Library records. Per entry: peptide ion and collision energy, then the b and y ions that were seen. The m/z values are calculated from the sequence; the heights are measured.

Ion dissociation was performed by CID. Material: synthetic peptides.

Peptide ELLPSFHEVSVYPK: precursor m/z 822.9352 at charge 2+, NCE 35
(645.330,1000) y11^2
(1289.652,324) y11
(701.872,256) y12^2
(958.499,124) y8
(1401.705,109) b12
(1402.737,77) y12
(407.229,61) y3
(692.398,60) y6
(593.329,52) y5
(1238.642,48) b11
(244.166,43) y2
(1192.600,38) y10
(1105.568,37) y9
(758.414,36) y13^2
(1052.541,35) b9
(596.803,26) y10^2
(243.134,23) b2
(953.473,17) b8
(553.287,17) y9^2
(749.882,16) b13^2
(356.218,15) b3
(687.371,12) b6
(1139.573,12) b10
(506.297,11) y4
(1498.758,9) b13
(701.356,8) b12^2
(540.303,7) b5
(453.271,6) b4
(411.224,5) y7^2
(570.290,4) b10^2
(477.240,1) b8^2

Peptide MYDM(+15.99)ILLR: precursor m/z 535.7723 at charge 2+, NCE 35
(776.433,1000) y6
(939.497,274) y7
(288.203,226) y2
(401.287,196) y3
(295.111,173) b2
(783.342,150) b6
(896.426,146) b7
(470.252,145) y7^2
(661.407,107) y5
(514.371,96) y4
(670.258,89) b5
(175.119,85) y1
(410.138,62) b3
(557.173,48) b4
(388.720,30) y6^2
(331.207,1) y5^2

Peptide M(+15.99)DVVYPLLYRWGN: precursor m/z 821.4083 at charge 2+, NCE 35
(1018.547,1000) y8
(1181.610,562) y9
(624.270,322) b5
(695.326,299) y5
(362.138,285) b3
(1280.679,205) y10
(947.491,193) b8
(461.206,188) b4
(461.251,188) y7^2
(532.263,167) y4
(755.382,146) b12^2
(1266.655,109) b10
(1110.554,105) b9
(808.410,87) y6
(726.871,59) b11^2
(690.377,54) y11^2
(263.070,52) b2
(376.162,35) y3
(633.831,31) b10^2
(591.309,31) y9^2
(921.494,30) y7
(834.407,25) b7
(721.323,23) b6
(1379.747,22) y11
(509.777,7) y8^2
(1452.734,6) b11
(404.709,3) y6^2
(1494.774,2) y12
(1509.756,2) b12

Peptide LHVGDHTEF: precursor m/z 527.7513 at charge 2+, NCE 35
(445.212,1000) b8^2
(251.150,678) b2
(804.352,664) y7
(350.219,349) b3
(471.209,326) y8^2
(705.284,261) y6
(659.326,143) b6
(760.374,116) b7
(380.690,89) b7^2
(889.416,66) b8
(166.086,63) y1
(396.177,40) y3
(295.129,27) y2
(648.262,22) y5
(407.240,19) b4
(522.267,19) b5
(330.167,14) b6^2
(533.235,13) y4
(941.411,7) y8
(324.635,4) y5^2
(204.124,3) b4^2
(353.146,3) y6^2
(267.121,1) y4^2